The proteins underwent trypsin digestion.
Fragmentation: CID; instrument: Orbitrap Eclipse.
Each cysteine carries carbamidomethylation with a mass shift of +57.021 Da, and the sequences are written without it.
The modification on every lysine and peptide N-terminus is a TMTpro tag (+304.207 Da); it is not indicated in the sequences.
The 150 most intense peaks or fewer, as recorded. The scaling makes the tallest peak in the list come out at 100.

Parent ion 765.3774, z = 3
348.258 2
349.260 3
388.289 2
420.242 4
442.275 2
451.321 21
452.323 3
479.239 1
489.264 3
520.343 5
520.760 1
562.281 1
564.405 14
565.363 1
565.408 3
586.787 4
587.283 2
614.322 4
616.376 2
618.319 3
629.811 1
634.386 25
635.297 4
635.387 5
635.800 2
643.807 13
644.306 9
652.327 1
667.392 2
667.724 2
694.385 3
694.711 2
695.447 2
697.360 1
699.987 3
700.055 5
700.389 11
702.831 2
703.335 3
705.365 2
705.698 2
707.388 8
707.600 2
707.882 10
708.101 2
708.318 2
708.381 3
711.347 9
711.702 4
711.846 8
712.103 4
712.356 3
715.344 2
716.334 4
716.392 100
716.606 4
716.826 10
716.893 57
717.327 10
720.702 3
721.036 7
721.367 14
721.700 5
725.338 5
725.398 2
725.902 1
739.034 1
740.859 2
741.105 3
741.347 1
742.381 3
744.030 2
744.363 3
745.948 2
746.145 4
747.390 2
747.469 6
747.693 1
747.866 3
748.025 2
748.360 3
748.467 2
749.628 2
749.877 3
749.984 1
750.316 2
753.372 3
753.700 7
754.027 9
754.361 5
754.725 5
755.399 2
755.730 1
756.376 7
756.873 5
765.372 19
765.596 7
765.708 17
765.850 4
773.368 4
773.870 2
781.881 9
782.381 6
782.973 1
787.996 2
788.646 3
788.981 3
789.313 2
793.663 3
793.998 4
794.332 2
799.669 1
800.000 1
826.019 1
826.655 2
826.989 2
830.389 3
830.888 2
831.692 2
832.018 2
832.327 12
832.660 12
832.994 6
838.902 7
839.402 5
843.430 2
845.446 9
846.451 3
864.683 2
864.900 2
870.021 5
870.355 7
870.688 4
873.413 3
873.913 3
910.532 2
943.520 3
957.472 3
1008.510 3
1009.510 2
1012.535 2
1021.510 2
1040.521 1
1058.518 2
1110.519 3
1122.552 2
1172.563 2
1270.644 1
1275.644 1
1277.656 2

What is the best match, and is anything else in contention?
HGDQTNTNNYINS(+79.97)K
Assignment confidence: high, 99%
Not ruled out: -

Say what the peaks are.
mz,ion
442.275,b1
451.321,y1
452.323,y1 13C
479.239,b6^2
520.343,y2-98
520.760,b7-18^2
586.787,b8^2
587.283,b8^2 13C
614.322,b3
618.319,y2
634.386,y3-98
635.297,b9-17^2
635.387,y3-98 13C
635.800,b9-17^2 13C
643.807,b9^2
644.306,b9^2 13C
716.334,b10-18^2
716.826,b10-17^2
717.327,b10-17^2 13C
725.338,b10^2
742.381,b4
747.469,y4-98
765.372,prec^3
765.708,prec^3 13C
773.368,b11-17^2
773.870,b11-17^2 13C
781.881,b11^2
782.381,b11^2 13C
830.389,b12-17^2
830.888,b12-17^2 13C
838.902,b12^2
839.402,b12^2 13C
843.430,b5
845.446,y4
846.451,y4 13C
873.413,b13-98^2
873.913,b13-98^2 13C
910.532,y5-98
957.472,b6
1008.510,y5
1009.510,y5 13C
1058.518,b7
1122.552,y6
1172.563,b8

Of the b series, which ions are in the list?
b1, b3, b4, b5, b6, b7, b8, b9, b10, b11 and b12.

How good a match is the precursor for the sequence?
The calculated m/z equals 765.3735; accordingly, the error equals +5.2 ppm.

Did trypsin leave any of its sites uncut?
Zero.

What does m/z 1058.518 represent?
The ion observed at m/z 1058.518 is b7. It represents the first 7 residues (HGDQTNT), charge 1+.